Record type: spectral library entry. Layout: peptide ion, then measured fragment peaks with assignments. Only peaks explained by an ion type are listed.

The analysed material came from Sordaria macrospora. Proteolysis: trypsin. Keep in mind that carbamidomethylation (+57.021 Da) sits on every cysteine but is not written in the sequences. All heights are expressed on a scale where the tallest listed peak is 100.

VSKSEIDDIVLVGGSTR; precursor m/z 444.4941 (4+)
#1 158.09:3 <y1-NH3>
#2 175.12:11 <y1>
#3 185.16:8 <int(IV-CO)>
#4 201.12:12 <int(ID-CO)>
#5 213.16:4 <int(IV)>
#6 216.13:3 <int(SK)>
#7 229.12:6 <int(ID)>
#8 259.14:3 <y2-NH3>
#9 288.66:3 <y6++>
#10 363.20:4 <y3>
#11 420.22:14 <y4>
#12 437.71:5 <b8++>
#13 460.22:3 <y5-NH3>
#14 477.24:100 <y5>
#15 576.31:33 <y6>
#16 644.36:4 <b6>
#17 689.40:12 <y7>
#18 856.40:4 <b8-H2O>
#19 874.41:49 <b8>
#20 969.48:7 <b9-H2O>
#21 987.50:41 <b9>
#22 1086.57:10 <b10>
Reliability: 99%

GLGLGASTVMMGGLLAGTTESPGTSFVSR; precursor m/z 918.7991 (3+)
#1 228.13:11 <b3>
#2 242.11:3 <int(SPG)>
#3 262.15:6 <y2>
#4 313.22:6 <a4>
#5 341.22:3 <b4>
#6 451.27:4 <b6-H2O>
#7 508.29:4 <y4>
#8 538.29:3 <b7-H2O>
#9 595.32:8 <y5>
#10 696.37:4 <y6>
#11 738.41:6 <b9-H2O>
#12 753.39:9 <y7>
#13 850.44:100 <y8>
#14 937.47:66 <y9>
#15 1018.50:5 <b11>
#16 1048.51:4 <y10-H2O>
#17 1066.52:39 <y10>
#18 1114.55:9 <b13-H2O>
#19 1132.55:17 <b13>
#20 1167.56:28 <y11>
#21 1227.62:12 <b14-H2O>
#22 1245.63:21 <b14>
#23 1268.61:11 <y12>
#24 1307.62:17 <y13-H2O>
#25 1325.63:42 <y13>
#26 1396.67:21 <y14>
#27 1509.75:4 <y15>
#28 1718.88:3 <y18-H2O>
Reliability: 99%

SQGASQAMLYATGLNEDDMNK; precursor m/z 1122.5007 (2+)
#1 216.10:37 <b2>
#2 261.16:12 <y2>
#3 273.12:27 <b3>
#4 287.13:11 <int(ASQ)>
#5 316.16:8 <a4>
#6 326.14:10 <b4-H2O>
#7 344.15:18 <b4>
#8 392.20:14 <y3>
#9 507.22:20 <y4>
#10 541.23:9 <b6-H2O>
#11 612.27:20 <b7-H2O>
#12 613.26:15 <b7-NH3>
#13 622.25:19 <y5>
#14 630.28:17 <b7>
#15 743.31:11 <b8-H2O>
#16 744.30:10 <b8-NH3>
#17 751.29:19 <y6>
#18 856.39:14 <b9-H2O>
#19 865.33:36 <y7>
#20 978.42:12 <y8>
#21 1035.44:70 <y9>
#22 1118.47:8 <y10-H2O>
#23 1136.49:86 <y10>
#24 1190.50:10 <y11-NH3>
#25 1207.52:100 <y11>
#26 1353.55:14 <y12-NH3>
#27 1370.59:92 <y12>
#28 1614.70:14 <y14>
#29 1685.74:20 <y15>
#30 1686.75:24 <y15 M+1>
#31 1900.82:15 <y17>
Reliability: 99%

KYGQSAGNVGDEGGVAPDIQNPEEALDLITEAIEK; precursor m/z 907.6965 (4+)
#1 276.16:16 <y2>
#2 326.17:15 <int(PDI)>
#3 356.15:23 <int(PEE)>
#4 389.24:17 <y3>
#5 427.18:12 <int(PEEA)>
#6 454.23:28 <int(PDIQ)>
#7 460.28:29 <y4>
#8 568.27:39 <int(PDIQN)>
#9 589.32:26 <y5>
#10 655.29:24 <int(PEEALD)>
#11 690.37:86 <y6>
#12 803.45:67 <y7>
#13 806.38:21 <b8>
#14 905.45:36 <b9>
#15 916.54:38 <y8>
#16 1031.56:100 <y9>
#17 1077.50:23 <b11>
#18 1144.65:57 <y10>
#19 1206.55:17 <b12>
#20 1215.69:37 <y11>
#21 1320.58:74 <b14>
#22 1344.73:24 <y12>
#23 1419.64:72 <b15>
#24 1490.68:99 <b16>
#25 1570.83:96 <y14>
#26 1684.87:16 <y15>
#27 2138.08:44 <y19>
Reliability: 99%